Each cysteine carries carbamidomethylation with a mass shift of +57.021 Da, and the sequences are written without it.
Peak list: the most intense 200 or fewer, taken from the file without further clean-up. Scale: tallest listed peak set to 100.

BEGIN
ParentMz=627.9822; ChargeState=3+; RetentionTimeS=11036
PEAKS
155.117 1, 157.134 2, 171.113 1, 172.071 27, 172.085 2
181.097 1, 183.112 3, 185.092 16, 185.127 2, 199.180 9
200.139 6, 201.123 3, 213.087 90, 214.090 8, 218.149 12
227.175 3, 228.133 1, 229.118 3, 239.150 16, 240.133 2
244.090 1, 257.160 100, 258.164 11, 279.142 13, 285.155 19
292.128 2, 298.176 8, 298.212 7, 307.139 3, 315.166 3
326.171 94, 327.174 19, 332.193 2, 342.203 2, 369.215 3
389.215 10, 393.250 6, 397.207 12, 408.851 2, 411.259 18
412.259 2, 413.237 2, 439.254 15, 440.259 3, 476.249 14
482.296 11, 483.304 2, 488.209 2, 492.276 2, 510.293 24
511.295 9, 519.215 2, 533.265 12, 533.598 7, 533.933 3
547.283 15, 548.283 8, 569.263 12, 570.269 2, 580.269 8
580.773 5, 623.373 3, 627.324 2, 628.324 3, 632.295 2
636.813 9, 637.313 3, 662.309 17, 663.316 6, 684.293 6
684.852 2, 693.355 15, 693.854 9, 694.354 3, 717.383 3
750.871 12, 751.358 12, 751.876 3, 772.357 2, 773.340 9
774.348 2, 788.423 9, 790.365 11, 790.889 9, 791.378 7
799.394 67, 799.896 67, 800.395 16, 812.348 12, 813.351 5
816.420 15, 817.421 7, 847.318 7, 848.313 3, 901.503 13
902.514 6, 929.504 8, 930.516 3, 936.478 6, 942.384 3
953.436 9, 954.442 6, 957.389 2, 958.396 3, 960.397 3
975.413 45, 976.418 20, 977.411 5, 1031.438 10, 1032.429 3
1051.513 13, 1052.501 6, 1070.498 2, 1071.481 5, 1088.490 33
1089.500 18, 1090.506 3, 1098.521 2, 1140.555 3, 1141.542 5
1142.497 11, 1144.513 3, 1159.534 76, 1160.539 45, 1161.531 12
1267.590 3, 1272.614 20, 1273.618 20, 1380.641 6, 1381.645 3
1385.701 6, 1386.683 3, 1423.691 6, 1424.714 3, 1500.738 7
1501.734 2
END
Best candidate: GGGIPDLIAIYQDASGNAK, carrying a sodium ion in place of a proton (+21.982 Da) at an undetermined site
Estimated probability: 0.90
Protein match: Ketol-acid reductoisomerase (NADP(+)) (ilvC, Q9HVA2) | Protein's organism: Pseudomonas aeruginosa | Measured neutral mass: 1880.925 Da
Fragment ions: 218.15 = y2; 332.19 = y3; 389.22 = y4; 476.25 = y5; 547.28 = y6; 684.29 = y7; 812.35 = y8; 975.41 = y9; 488.21 = y9^2; 1088.49 = y10; 1159.53 = y11; 580.27 = y11^2; 1272.61 = y12; 636.81 = y12^2; 1385.70 = y13; 693.36 = y13^2; 1500.74 = y14; 750.87 = y14^2; 799.39 = y15^2; 172.07 = b3; 285.16 = b4; 200.14 = y2-H2O; 201.12 = y2-NH3; 315.17 = y3-NH3; 957.39 = y9-H2O; 958.40 = y9-NH3; 1070.50 = y10-H2O; 1071.48 = y10-NH3; 1142.50 = y11-NH3; 684.85 = y13-NH3^2; 790.89 = y15-NH3^2; 257.16 = a4; 228.13 = int. GGI; 298.21 = int. LIA; 326.17 = int. IPD; 342.20 = int. DLI; 413.24 = int. DLIA; 439.25 = int. IPDL; 510.29 = int. PDLIA; 623.37 = int. PDLIAI; 258.16 = a4 M+1; 327.17 = int. IPD M+1; 440.26 = int. IPDL M+1; 511.30 = int. PDLIA M+1; 548.28 = y6 M+1; 580.77 = y11^2 M+1; 637.31 = y12^2 M+1; 693.85 = y13^2 M+1; 694.35 = y13^2 M+2; 799.90 = y15^2 M+1; 800.40 = y15^2 M+2; 813.35 = y8 M+1; 976.42 = y9 M+1; 1089.50 = y10 M+1; 1090.51 = y10 M+2; 1160.54 = y11 M+1; 1273.62 = y12 M+1; 1501.73 = y14 M+1

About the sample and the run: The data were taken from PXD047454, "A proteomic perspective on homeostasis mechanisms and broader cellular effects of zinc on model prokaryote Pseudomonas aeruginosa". Sample source (organism): Pseudomonas aeruginosa PAO1. Experimental condition: material: cells; medium: M9 minimal medium; time: 16 h (mid-log phase). Enzyme: trypsin. Mass spectrometer: Q Exactive.